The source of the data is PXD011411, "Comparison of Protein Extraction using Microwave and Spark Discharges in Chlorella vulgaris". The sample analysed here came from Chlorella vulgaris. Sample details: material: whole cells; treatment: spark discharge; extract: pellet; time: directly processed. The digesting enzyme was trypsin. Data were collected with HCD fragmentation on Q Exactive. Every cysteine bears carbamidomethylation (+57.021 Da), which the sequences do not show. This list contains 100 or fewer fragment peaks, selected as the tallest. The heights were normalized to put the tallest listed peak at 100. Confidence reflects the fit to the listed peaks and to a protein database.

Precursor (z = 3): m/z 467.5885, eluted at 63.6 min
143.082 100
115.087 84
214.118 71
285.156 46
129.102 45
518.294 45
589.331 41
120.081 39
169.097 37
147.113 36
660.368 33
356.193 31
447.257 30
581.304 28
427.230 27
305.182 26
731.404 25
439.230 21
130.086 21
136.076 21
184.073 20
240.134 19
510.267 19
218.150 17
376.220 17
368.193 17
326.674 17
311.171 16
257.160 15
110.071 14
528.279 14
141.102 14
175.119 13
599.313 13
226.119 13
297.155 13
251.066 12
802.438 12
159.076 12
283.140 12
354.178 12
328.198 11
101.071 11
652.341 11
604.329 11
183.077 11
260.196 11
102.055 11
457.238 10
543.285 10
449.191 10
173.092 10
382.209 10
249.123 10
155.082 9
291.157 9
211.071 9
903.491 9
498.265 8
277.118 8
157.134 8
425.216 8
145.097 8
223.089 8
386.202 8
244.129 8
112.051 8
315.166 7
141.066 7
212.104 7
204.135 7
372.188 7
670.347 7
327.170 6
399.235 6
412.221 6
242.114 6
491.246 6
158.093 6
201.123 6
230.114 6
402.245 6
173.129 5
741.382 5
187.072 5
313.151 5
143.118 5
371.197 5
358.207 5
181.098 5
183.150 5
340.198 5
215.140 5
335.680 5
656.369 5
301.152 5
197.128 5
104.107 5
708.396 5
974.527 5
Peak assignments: [(147.113, "y1+ +K"), (218.150, "y2+ +A"), (305.182, "y3+ +S"), (376.220, "y4+ +A"), (447.257, "y5+ +A"), (518.294, "y6+ +A"), (589.331, "y7+ +A"), (660.368, "y8+ +A"), (731.404, "y9+ +A"), (802.438, "y10+ +A"), (903.491, "y11+ +T"), (974.527, "y12+ +A"), (143.082, "b2+ +AA"), (214.118, "b3+ +A"), (285.156, "b4+ +A"), (356.193, "b5+ +A"), (427.230, "b6+ +A"), (498.265, "b7+ +A"), (599.313, "b8+ +T"), (670.347, "b9+ +A"), (741.382, "b10+ +A"), (129.102, "y1-H2O+"), (130.086, "y1-NH3+"), (201.123, "y2-NH3+"), (358.207, "y4-H2O+"), (581.304, "b8-H2O+"), (652.341, "b9-H2O+"), (115.087, "a2+"), (257.160, "a4+"), (328.198, "a5+"), (399.235, "a6+"), (141.066, "internal AS-H2O"), (145.097, "internal AT-CO"), (155.082, "internal AT-H2O"), (159.076, "internal AS"), (173.092, "internal AT"), (212.104, "internal AAS-H2O"), (226.119, "internal AAT-H2O"), (230.114, "internal AAS"), (244.129, "internal AAT"), (301.152, "internal AAAS"), (315.166, "internal AAAT")]
Candidates, best first: {"AAAAAAATAAAAAAASAK": "99%"}
Mods: none
Cleavages seen: 16 of 17
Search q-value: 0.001
Source protein: NAD(P)-binding domain-containing protein (D9Q98_010055, A0A9D4TN01)
Position in protein: 757-774
Stretches of unproven order: none